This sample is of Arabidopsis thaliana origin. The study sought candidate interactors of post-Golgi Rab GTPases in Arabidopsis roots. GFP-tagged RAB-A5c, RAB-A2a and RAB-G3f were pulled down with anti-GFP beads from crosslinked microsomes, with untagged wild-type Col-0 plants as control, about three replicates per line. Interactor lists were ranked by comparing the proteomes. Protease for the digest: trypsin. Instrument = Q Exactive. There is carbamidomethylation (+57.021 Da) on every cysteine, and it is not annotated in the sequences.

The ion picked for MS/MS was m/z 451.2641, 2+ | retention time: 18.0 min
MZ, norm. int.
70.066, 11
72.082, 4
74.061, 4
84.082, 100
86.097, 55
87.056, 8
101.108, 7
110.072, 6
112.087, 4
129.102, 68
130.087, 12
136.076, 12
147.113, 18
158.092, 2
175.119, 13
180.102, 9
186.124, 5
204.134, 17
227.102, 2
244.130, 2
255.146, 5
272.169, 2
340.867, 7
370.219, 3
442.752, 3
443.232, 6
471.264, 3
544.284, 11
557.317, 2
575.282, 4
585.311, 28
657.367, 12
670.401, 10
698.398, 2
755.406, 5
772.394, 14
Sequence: RAAATNLGK
Reliability: 0.99
Lower-ranked matches: -
Monoisotopic mass: 900.5141 Da | Mass error: -0.5 ppm | Explained intensity: 78% | Backbone bonds with an ion: 5 of 8 | Precursor neutral mass: 900.514 Da | Order not shown by the fragments: R1-A4
Assignments: y1 147.113; y2 204.134; b4 370.219; b5 471.264; b6 585.311; b7 698.398; b8 755.406; y1-H2O 129.102; y1-NH3 130.087; y2-H2O 186.124; y7-NH3 657.367; a6 557.317; a7 670.401; prec-NH3++ 442.752; internal-AAT 244.130; imm T 74.061; imm K-NH3 84.082; imm L/I 86.097; imm N 87.056; imm K 101.108; imm R-NH3 112.087